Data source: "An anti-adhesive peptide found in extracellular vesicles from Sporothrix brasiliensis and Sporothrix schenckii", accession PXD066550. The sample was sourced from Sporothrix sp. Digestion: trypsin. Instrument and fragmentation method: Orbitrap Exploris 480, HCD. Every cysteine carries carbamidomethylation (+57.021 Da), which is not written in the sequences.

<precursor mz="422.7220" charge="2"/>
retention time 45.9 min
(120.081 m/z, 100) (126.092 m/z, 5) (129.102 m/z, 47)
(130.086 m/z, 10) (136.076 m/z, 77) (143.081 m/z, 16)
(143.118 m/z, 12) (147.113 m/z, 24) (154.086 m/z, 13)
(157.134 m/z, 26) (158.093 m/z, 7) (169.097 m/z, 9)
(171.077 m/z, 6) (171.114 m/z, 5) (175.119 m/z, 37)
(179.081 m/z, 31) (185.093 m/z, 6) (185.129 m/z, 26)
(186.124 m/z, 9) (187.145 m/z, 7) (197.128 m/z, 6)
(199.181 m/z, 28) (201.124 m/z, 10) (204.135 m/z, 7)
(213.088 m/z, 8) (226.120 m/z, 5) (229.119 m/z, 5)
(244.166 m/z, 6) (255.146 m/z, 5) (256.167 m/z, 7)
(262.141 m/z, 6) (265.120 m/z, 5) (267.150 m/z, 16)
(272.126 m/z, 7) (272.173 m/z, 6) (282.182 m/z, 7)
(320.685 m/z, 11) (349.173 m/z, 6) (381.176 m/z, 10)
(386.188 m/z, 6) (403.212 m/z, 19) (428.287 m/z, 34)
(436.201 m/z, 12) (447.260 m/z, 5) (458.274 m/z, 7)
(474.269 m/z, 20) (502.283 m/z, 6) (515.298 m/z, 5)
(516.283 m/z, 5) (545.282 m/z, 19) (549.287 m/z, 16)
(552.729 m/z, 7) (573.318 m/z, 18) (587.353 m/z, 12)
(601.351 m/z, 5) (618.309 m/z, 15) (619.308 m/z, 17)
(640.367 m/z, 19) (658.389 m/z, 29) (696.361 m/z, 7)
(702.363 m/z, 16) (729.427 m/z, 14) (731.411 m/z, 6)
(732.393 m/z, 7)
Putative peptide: (carb)-VEAVPMR (possible)
Peak annotations: {"143.08": "b1", "158.09": "y1-NH3", "175.12": "y1", "272.13": "b2", "386.19": "y3-NH3", "403.21": "y3", "502.28": "y4", "573.32": "y5", "702.36": "y6"}